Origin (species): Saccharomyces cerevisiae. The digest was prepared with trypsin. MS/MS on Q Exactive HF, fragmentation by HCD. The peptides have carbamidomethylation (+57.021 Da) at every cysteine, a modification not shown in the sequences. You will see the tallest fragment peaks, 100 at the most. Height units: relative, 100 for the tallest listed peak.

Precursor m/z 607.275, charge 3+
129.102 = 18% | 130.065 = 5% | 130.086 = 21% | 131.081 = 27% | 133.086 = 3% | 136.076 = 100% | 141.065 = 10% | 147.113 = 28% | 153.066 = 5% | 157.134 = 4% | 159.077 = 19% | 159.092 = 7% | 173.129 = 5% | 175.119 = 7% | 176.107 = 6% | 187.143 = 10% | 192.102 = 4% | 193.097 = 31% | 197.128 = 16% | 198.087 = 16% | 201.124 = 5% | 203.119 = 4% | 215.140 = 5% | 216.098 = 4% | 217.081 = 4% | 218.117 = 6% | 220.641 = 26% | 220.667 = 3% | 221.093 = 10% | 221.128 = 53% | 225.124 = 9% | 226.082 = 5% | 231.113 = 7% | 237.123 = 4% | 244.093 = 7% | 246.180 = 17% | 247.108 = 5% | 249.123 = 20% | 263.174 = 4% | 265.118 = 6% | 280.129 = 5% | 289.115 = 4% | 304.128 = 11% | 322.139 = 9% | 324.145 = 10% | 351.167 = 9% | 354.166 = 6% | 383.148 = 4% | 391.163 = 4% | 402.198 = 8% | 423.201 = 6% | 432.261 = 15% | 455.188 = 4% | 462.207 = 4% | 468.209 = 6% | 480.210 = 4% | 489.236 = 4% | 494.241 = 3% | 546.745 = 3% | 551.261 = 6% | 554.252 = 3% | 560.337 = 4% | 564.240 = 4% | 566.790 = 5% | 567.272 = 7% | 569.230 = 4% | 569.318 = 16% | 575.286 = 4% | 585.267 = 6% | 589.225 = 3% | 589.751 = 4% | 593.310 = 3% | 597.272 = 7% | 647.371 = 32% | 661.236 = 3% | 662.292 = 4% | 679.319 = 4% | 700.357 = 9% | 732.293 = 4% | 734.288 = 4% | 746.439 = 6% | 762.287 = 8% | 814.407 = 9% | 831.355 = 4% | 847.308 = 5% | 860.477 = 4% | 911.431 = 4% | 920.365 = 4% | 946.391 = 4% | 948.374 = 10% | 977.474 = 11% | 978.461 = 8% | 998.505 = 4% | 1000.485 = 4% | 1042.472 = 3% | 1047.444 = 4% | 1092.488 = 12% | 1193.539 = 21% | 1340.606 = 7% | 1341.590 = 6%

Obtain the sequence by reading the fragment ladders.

Converting the precursor at m/z 607.275 (3+) to neutral mass gives 1818.803 Da.

Series: y; read from: C-terminus; start: water plus a proton (19.018):
y1 147.113: +128.095 = K
y2 246.180: +99.067 = V
y3 432.261: +186.081 = W
y4 569.318: +137.057 = H
y5 700.357: +131.039 = M
y6 814.407: +114.050 = N
y7 977.474: +163.067 = Y
y8 1092.488: +115.014 = D
y9 1193.539: +101.051 = T
y10 1340.606: +147.067 = F
Difference between MH+ and the last y ion: 479.20 = a stretch that the mass alone does not identify

Reading the b ions from the N-terminus, with a proton (1.007) as the start:
b2 159.077: +158.070 = a gap consistent with A + S, or G + T
b3 216.098: +57.021 = G
b5 480.210: +264.112 = a gap consistent with T + Y

That gives <158.070>G<264.112>FTDYNMHWVK; these steps do not settle the rest.

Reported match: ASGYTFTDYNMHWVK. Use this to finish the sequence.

158.070: AS, 158.069 by calculation
264.112: YT, 264.111 by calculation
The whole peptide comes to 1818.804 Da, against 1818.803 measured.

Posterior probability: 99%
Peak identities:
129.10 y1-H2O+
130.09 y1-NH3+
131.08 a2+
136.08 Imm-Y
141.07 b2-H2O+
147.11 y1+
159.08 b2+
159.09 Imm-W
193.10 internal GY-CO
198.09 b3-H2O+
216.10 b3+
217.08 internal TD
221.09 internal GY
221.13 internal TF-CO
231.11 internal TF-H2O
237.12 internal YT-CO
246.18 y2+
247.11 internal YT-H2O
249.12 internal TF
265.12 internal YT
304.13 internal GYT-H2O
322.14 internal GYT
324.15 internal HW
383.15 internal NMH
432.26 y3+
455.19 internal MHW
480.21 b5+
489.24 y7++
546.75 y8++
554.25 internal MHWV
569.23 internal NMHW
569.32 y4+
597.27 y9++
662.29 y10-NH3++
700.36 y5+
814.41 y6+
977.47 y7+
1092.49 y8+
1193.54 y9+
1340.61 y10+